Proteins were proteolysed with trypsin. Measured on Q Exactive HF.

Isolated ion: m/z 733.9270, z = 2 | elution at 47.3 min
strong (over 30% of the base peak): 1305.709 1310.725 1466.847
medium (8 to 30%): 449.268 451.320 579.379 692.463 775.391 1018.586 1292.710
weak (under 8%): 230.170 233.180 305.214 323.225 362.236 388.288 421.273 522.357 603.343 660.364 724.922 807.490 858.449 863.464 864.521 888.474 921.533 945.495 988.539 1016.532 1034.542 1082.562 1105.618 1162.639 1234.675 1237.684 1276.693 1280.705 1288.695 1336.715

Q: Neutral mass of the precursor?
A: The neutral mass is 1465.839 Da, from (m/z − 1.00728) × 2.

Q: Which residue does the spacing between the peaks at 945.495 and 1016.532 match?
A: A gap of 71.037 fits alanine (A), residue mass 71.037.

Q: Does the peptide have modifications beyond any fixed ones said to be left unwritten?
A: Yes, it is modified: a TMTpro tag on the N-terminus and a TMTpro tag on K10.

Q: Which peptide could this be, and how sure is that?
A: [TMTpro]-GSPGGDLGAK[TMTpro]
ID confidence: 0.99
Close rivals: none found

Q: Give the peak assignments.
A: 305.214 whole tag; 362.236 b1; 421.273 a2; 449.268 b2; 451.320 y1; 522.357 y2; 579.379 y3; 603.343 b4; 660.364 b5; 692.463 y4; 724.922 precursor-H2O(2+); 775.391 b6; 807.490 y5; 888.474 b7; 921.533 y7; 945.495 b8; 988.539 a9; 1016.532 b9; 1018.586 y8; 1105.618 y9; 1466.847 precursor

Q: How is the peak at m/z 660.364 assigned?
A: The peak at m/z 660.364 is the ion b5, which here means the first 5 residues (GSPGG), charge 1+.

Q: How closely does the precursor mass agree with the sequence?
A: The deviation from the calculated m/z of 733.9266 is +0.6 ppm.

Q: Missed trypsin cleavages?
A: None.

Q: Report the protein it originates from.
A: Glycylpeptide N-tetradecanoyltransferase (Nmt2, A0A8I5ZLL5), residues 37 to 46.